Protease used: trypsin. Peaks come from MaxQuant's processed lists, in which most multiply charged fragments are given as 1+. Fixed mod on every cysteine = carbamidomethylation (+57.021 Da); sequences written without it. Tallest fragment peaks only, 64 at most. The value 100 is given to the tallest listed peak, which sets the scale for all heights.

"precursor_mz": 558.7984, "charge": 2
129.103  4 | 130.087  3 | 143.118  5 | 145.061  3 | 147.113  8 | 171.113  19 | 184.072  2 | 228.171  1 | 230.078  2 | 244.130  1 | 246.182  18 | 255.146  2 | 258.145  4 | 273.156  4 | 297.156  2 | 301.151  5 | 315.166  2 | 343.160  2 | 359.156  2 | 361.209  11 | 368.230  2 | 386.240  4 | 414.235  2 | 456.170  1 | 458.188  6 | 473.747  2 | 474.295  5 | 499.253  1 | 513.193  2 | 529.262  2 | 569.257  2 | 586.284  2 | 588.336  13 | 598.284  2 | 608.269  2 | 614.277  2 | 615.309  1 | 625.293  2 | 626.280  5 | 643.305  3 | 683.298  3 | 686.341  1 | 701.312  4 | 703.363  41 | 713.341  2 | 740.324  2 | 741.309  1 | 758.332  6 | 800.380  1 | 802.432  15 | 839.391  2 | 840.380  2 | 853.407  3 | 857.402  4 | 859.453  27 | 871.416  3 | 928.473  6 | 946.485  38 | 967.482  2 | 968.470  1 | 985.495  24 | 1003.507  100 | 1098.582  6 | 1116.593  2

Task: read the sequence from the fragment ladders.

The uncharged mass of the precursor at m/z 558.7984 (2+) is 1115.582 Da.

Beginning at water plus a proton (19.018), read the y ions from the C-terminus:
y1 147.113: +128.095 = K
y2 246.182: +99.069 = V
y3 361.209: +115.027 = D
y4 474.295: +113.086 = L/I
y5 588.336: +114.041 = N
y6 703.363: +115.027 = D
y7 802.432: +99.069 = V
y8 859.453: +57.021 = G
y9 946.485: +87.032 = S
y10 1003.507: +57.022 = G
Last y ion to whole peptide (MH+): 113.08 = L/I

Beginning at a proton (1.007), read the b ions from the N-terminus:
b2 171.113: +170.106 = a mass that would fit A + V, or G + L/I
b3 258.145: +87.032 = S
b4 315.166: +57.021 = G
b5 414.235: +99.069 = V
b6 529.262: +115.027 = D
b7 643.305: +114.043 = N
b9 871.416: +228.111 = a mass that would fit D + L/I, or E + V, or M + P
The whole peptide (MH+ - H2O) lies 227.16 above the last b ion, matching a mass that would fit K + V

IGSGVDNIDVK is the matched peptide, and its calculated mass is 1115.582 Da. Caveat: nothing in these steps tells L from I.

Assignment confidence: 99%
Assigned peaks: 129.10 [y1-H2O], 130.09 [y1-NH3], 143.12 [a2], 145.06 [internal-GS], 147.11 [y1], 171.11 [b2], 228.17 [y2-H2O], 230.08 [internal-DN], 244.13 [internal-SGV], 246.18 [y2], 258.15 [b3], 297.16 [b4-H2O], 301.15 [internal-GSGV], 315.17 [b4], 343.16 [internal-DNI], 359.16 [internal-SGVD], 361.21 [y3], 386.24 [a5], 414.24 [b5], 458.19 [internal-DNID], 473.75 [y9++], 474.30 [y4], 529.26 [b6], 588.34 [y5], 615.31 [a7], 625.29 [b7-H2O], 626.28 [b7-NH3], 643.31 [b7], 686.34 [y6-NH3], 703.36 [y6], 802.43 [y7], 853.41 [b9-H2O], 859.45 [y8], 871.42 [b9], 928.47 [y9-H2O], 946.49 [y9], 985.50 [y10-H2O], 1003.51 [y10], 1116.59 [p]